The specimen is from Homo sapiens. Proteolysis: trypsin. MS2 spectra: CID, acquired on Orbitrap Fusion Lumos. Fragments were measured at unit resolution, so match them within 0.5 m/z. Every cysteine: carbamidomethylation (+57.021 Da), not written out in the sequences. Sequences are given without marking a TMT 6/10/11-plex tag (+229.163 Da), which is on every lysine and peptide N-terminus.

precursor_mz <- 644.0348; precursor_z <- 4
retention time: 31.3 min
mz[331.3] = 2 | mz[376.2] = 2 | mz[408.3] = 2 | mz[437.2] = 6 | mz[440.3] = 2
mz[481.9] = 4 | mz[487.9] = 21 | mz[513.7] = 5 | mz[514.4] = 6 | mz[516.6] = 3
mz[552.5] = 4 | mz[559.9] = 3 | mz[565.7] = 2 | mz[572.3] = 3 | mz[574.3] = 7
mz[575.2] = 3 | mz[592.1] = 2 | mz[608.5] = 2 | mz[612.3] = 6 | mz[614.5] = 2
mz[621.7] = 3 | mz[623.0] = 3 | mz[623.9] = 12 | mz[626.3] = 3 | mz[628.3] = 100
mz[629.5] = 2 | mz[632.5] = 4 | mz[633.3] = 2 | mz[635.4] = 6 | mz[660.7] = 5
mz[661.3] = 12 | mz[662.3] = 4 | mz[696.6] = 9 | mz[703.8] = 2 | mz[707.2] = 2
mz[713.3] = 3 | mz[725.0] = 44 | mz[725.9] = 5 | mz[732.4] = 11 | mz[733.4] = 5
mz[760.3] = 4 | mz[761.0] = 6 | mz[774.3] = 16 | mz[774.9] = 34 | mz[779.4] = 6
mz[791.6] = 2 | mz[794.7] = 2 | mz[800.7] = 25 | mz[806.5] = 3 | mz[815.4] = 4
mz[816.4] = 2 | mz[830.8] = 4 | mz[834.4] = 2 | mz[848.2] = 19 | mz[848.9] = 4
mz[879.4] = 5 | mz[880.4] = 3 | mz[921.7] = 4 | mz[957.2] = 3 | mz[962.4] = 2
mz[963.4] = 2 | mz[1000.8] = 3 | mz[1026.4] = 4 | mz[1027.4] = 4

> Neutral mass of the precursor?
2572.110 Da = 4 × (m/z − 1.00728).

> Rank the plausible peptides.
RECPSDECGAGVFM(+15.99)ASHFDR [99%]

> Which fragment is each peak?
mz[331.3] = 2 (?) | mz[376.2] = 2 (?) | mz[408.3] = 2 (?) | mz[437.2] = 6 (y3) | mz[440.3] = 2 (?)
mz[481.9] = 4 (?) | mz[487.9] = 21 (b6^2+) | mz[513.7] = 5 (?) | mz[514.4] = 6 (?) | mz[516.6] = 3 (?)
mz[552.5] = 4 (?) | mz[559.9] = 3 (?) | mz[565.7] = 2 (?) | mz[572.3] = 3 (?) | mz[574.3] = 7 (y4)
mz[575.2] = 3 (?) | mz[592.1] = 2 (?) | mz[608.5] = 2 (?) | mz[612.3] = 6 (?) | mz[614.5] = 2 (?)
mz[621.7] = 3 (?) | mz[623.0] = 3 (?) | mz[623.9] = 12 (?) | mz[626.3] = 3 (?) | mz[628.3] = 100 (?)
mz[629.5] = 2 (?) | mz[632.5] = 4 (?) | mz[633.3] = 2 (?) | mz[635.4] = 6 (?) | mz[660.7] = 5 (?)
mz[661.3] = 12 (y5) | mz[662.3] = 4 (y5 isotope) | mz[696.6] = 9 (b10^2+) | mz[703.8] = 2 (?) | mz[707.2] = 2 (?)
mz[713.3] = 3 (?) | mz[725.0] = 44 (b11^2+) | mz[725.9] = 5 (?) | mz[732.4] = 11 (y6) | mz[733.4] = 5 (y6 isotope)
mz[760.3] = 4 (?) | mz[761.0] = 6 (?) | mz[774.3] = 16 (b12^2+) | mz[774.9] = 34 (?) | mz[779.4] = 6 (?)
mz[791.6] = 2 (?) | mz[794.7] = 2 (?) | mz[800.7] = 25 (y14^2+ or b19^3+) | mz[806.5] = 3 (?) | mz[815.4] = 4 (?)
mz[816.4] = 2 (?) | mz[830.8] = 4 (?) | mz[834.4] = 2 (?) | mz[848.2] = 19 (b13^2+) | mz[848.9] = 4 (?)
mz[879.4] = 5 (y7) | mz[880.4] = 3 (y7 isotope) | mz[921.7] = 4 (?) | mz[957.2] = 3 (?) | mz[962.4] = 2 (?)
mz[963.4] = 2 (?) | mz[1000.8] = 3 (?) | mz[1026.4] = 4 (y8) | mz[1027.4] = 4 (?)

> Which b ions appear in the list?
b6, b10, b11, b12 and b13.

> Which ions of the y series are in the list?
y3, y4, y5, y6, y7 and y8.

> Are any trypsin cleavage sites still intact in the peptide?
Yes; the enzyme missed 1, after R1.